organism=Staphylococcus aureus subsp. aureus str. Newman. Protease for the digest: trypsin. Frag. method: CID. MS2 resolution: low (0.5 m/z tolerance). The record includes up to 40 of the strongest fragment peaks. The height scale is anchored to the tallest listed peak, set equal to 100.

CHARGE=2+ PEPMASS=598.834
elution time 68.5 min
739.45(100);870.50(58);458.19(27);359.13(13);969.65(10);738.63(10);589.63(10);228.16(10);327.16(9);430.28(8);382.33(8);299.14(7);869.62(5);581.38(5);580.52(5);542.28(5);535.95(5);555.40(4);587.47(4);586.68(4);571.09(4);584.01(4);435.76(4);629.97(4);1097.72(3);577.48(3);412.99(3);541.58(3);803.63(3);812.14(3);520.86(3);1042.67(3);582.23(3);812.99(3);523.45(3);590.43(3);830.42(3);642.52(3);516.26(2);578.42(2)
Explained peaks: 739.45 is y7, 870.50 is y8, 458.19 is b5, 969.65 is y9, 589.63 is p-H2O^2+, 228.16 is b3, 327.16 is b4, 430.28 is a5, 299.14 is a4, 435.76 is y8^2+, 1097.72 is y11, 520.86 is y10^2+, 1042.67 is b11, 830.42 is b9
Top candidate: VGAVMPSGMVIK[Label:13C(6)15N(2)]
Assignment confidence: 99%
Calculated mass: 1195.6548 Da
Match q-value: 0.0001
Protein match: Uncharacterized protein (NWMN_1635, A0A0H3KDC8)
Measured neutral mass: 1195.653 Da
Stretches of unproven order: P6-M9, V10-I11